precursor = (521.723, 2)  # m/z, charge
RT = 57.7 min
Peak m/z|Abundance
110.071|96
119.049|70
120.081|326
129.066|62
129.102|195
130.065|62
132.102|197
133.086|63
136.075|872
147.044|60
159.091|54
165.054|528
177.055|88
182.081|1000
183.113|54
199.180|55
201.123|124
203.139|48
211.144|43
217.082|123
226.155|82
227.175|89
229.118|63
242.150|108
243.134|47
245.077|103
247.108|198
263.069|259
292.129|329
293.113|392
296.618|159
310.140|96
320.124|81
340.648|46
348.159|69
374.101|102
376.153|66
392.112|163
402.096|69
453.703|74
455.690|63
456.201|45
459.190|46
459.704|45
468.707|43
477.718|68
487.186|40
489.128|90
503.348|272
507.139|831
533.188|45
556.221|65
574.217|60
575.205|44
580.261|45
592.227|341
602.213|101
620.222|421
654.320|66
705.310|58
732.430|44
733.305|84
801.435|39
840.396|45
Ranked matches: {"DEM(ox)DILQY": 0.99}
Molecular formula: C44H67N9O18S | Calculated monoisotopic mass: 1041.4325 Da | Backbone bonds with an ion: 6 of 7 | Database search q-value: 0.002 | Protein match: HCLS1-binding protein 3 (HS1BP3, Q53T59) | Position in protein: 370-377 | Taxon: Homo sapiens | Neutral mass: 1041.431 Da
Peak annotations:
- 182.081: y1 +Y
- 310.140: y2 +Q
- 245.077: b2 +DE
- 392.112: b3 +M(ox)
- 507.139: b4 +D
- 620.222: b5 +I
- 733.305: b6 +L
- 292.129: y2-H2O
- 293.113: y2-NH3
- 374.101: b3-H2O
- 489.128: b4-H2O
- 556.221: b5-CH4SO
- 602.213: b5-H2O
- 217.082: a2
- 592.227: a5
- 705.310: a6
- 199.180: internal IL-CO
- 201.123: internal DI-CO
- 227.175: internal IL
- 229.118: internal DI
- 242.150: internal LQ
- 263.069: internal M(ox)D
- 376.153: internal M(ox)DI
- 136.075: immonium Y

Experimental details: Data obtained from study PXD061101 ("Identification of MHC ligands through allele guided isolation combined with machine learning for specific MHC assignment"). The biological material was derived from Homo sapiens. The study tests how the acetonitrile concentration used to elute MHC class I ligands from C18 cartridges changes which ligands are recovered, including modified peptides and allele-specific ligands. Immunoprecipitated MHC eluates from one cell line lysate were split and eluted with 5%, 20%, 35%, 50% acetonitrile or a sequential mix. The data also support a new MHC class I ligand prediction algorithm. W6/32 immunoprecipitation of MHC class I from CHAPS lysates, TFA elution, split onto C18 Sep-Pak with 5/20/35/50% ACN or sequential elution, C18 desalting; nanoLC (EASY-nLC 1200, C18-AQ, 44 min) on Orbitrap Exploris 480 / Q Exactive, DDA. Recorded for this sample: strain: LP-1; material: cell line MHC class I immunopeptides; extract: 35% acetonitrile C18 elution. Note that the peptides were measured with no protease digestion. Frag. method: HCD.